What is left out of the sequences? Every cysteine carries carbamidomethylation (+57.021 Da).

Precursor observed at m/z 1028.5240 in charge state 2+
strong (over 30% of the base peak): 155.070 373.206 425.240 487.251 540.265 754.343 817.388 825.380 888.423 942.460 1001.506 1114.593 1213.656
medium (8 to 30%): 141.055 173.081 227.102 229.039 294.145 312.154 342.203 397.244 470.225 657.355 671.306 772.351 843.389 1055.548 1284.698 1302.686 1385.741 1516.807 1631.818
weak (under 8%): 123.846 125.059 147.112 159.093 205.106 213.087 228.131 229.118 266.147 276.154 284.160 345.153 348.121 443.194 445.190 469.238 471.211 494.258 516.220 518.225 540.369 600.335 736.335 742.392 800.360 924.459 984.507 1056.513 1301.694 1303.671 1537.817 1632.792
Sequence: (pyro)-QSILDMTAVLLACGINPEK, probability 0.99
Mods: cyclisation to pyroglutamate on the N-terminus; Calculated mass: 2055.0380 Da; Explained intensity: 79%; Protein's organism: Homo sapiens; Neutral mass: 2055.033 Da; Order not shown by the fragments: Q1-I3
Assigned peaks:
y1	147.11
y2	276.15
y3	373.21
y4	487.25
y5	600.34
y6	657.36
y7	817.39
y8	888.42
y9	1001.51
y10	1114.59
y11	1213.66
y12	1284.70
y13	1385.74
y15	1631.82
b3	312.15
b4	425.24
b5	540.27
b6	671.31
b7	772.35
b8	843.39
b9	942.46
b10	1055.55
y4-18	469.24
y4-17	470.23
y7-17	800.36
b3-18	294.15
b7-18	754.34
b8-18	825.38
b9-18	924.46
a3	284.16
a4	397.24
PE internal	227.10
LD internal	229.12
ILD internal	342.20
DMT internal	348.12

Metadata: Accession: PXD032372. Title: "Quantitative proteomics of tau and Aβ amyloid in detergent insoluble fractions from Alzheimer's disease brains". This sample is of Homo sapiens origin. Recorded for this sample: material: frontal cortex; clinical group: Alzheimer's disease. The protease here was trypsin. Setup: Orbitrap Eclipse, HCD.